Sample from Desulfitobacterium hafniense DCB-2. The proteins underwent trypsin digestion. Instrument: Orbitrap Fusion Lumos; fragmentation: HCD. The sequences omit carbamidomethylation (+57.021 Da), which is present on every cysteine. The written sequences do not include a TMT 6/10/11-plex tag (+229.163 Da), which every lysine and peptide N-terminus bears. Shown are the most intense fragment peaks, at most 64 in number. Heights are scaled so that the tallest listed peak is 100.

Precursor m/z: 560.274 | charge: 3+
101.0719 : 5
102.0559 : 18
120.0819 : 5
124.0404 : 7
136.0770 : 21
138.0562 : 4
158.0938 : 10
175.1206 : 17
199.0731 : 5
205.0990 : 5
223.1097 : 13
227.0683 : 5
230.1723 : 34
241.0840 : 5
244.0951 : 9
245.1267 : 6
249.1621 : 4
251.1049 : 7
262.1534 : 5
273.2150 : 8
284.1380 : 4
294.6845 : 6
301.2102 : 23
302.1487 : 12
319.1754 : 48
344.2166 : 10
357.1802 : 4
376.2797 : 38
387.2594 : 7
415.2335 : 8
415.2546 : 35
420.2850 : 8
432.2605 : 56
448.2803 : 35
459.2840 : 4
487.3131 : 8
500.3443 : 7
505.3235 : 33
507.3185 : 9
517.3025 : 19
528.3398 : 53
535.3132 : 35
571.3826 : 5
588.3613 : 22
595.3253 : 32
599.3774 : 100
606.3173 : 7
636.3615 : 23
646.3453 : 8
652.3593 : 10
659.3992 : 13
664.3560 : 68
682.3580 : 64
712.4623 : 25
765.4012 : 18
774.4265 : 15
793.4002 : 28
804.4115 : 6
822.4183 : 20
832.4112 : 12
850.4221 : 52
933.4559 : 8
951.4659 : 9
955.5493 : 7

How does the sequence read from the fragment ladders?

Converting the precursor at m/z 560.274 (3+) to neutral mass gives 1677.800 Da.

y ions read from the C-terminal end; the starting point is water plus a proton (19.018):
y1 175.1206: +156.1028 = R
y2 262.1534: +87.0328 = S
y3 319.1754: +57.0220 = G
y4 432.2605: +113.0851 = L/I
y5 595.3253: +163.0648 = Y
y6 682.3580: +87.0327 = S
Difference between MH+ and the last y ion: 996.45 = an unassigned stretch

From a start of one proton (1.007), the b ions read from the N-terminal end:
b1 301.2102: +300.2029 = A with the terminal +229.16
b2 448.2803: +147.0701 = F
b3 535.3132: +87.0329 = S
b4 664.3560: +129.0428 = E
b5 793.4002: +129.0442 = E
b6 850.4221: +57.0219 = G

Between the cleavages of b 850.4221 and y 682.3580, by the precursor mass: 147.03 = M(+15.99)

The spectrum matches AFSEEGM(ox)SYLGSR, whose calculated mass is 1677.787 Da. Telling L from I takes more than these masses.

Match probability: 0.99
Fragment matches: 175.1206 [y1] | 262.1534 [y2] | 319.1754 [y3] | 432.2605 [y4] | 595.3253 [y5] | 682.3580 [y6] | 301.2102 [b1] | 448.2803 [b2] | 535.3132 [b3] | 664.3560 [b4] | 793.4002 [b5] | 850.4221 [b6] | 158.0938 [y1-17] | 245.1267 [y2-17] | 302.1487 [y3-17] | 415.2335 [y4-17] | 822.4183 [y8-64] | 951.4659 [y9-64] | 517.3025 [b3-18] | 646.3453 [b4-18] | 832.4112 [b6-18] | 933.4559 [b7-64] | 273.2150 [a1] | 420.2850 [a2] | 507.3185 [a3] | 636.3615 [a4] | 765.4012 [a5] | 223.1097 [internal SY-28] | 251.1049 [internal SY] | 102.0559 [imm E] | 120.0819 [imm F] | 136.0770 [imm Y] | 230.1723 [intact tag]